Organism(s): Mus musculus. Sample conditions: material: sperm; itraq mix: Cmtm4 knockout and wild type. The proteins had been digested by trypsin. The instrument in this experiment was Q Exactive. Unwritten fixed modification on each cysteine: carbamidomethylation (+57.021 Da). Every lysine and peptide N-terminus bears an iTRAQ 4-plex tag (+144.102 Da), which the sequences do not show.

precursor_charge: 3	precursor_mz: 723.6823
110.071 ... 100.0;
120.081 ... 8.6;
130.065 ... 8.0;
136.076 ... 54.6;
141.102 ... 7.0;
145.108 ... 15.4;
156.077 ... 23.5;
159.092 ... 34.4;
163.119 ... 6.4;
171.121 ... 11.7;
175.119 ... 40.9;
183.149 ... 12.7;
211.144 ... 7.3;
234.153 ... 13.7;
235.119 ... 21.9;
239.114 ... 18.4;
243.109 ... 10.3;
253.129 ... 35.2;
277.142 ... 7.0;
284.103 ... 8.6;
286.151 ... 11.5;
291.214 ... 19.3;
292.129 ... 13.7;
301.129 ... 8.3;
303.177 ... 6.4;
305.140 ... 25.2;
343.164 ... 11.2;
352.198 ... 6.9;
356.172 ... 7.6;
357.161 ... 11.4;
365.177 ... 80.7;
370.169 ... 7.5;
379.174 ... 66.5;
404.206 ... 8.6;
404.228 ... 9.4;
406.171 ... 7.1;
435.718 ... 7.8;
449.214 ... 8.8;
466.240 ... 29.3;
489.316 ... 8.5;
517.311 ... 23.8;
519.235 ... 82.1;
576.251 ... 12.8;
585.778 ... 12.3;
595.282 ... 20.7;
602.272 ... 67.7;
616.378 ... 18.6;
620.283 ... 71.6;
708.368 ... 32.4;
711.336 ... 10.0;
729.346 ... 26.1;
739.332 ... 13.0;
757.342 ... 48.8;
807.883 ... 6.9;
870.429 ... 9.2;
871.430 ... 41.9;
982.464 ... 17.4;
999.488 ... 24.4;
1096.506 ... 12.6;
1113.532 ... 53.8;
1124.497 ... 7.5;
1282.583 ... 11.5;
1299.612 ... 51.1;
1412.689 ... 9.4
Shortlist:
* CVDTHIWNQYLEYQR, probability 99%
Modifications: only the fixed ones | Formula: C94[13C]3H141N26[15N]O28S | Error: +0.9 ppm | Cleavages seen: 14 of 14 | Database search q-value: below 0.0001 | Protein's organism: Mus musculus | Order taken from the database: none
Fragment ions: 110.071 is imm. H, 136.076 is imm. Y, 145.108 is whole tag, 159.092 is imm. W, 175.119 is y1+, 239.114 is int(TH), 243.109 is int(NQ), 277.142 is a1+, 286.151 is y2-NH3+, 292.129 is int(QY), 301.129 is int(WN), 303.177 is y2+, 305.140 is b1+, 352.198 is int(THI), 370.169 is b5-H2O++, 379.174 is b5++, 404.206 is b2+, 406.171 is int(NQY), 435.718 is b6++, 449.214 is y3-NH3+, 466.240 is y3+, 519.235 is b3+, 585.778 is b8++, 595.282 is y4+, 602.272 is b4-H2O+, 620.283 is b4+, 708.368 is y5+, 729.346 is a5+, 739.332 is b5-H2O+, 757.342 is b5+, 870.429 is b6+, 871.430 is y6+, 982.464 is y7-NH3+, 999.488 is y7+, 1096.506 is y8-NH3+, 1113.532 is y8+, 1282.583 is y9-NH3+, 1299.612 is y9+, 1412.689 is y10+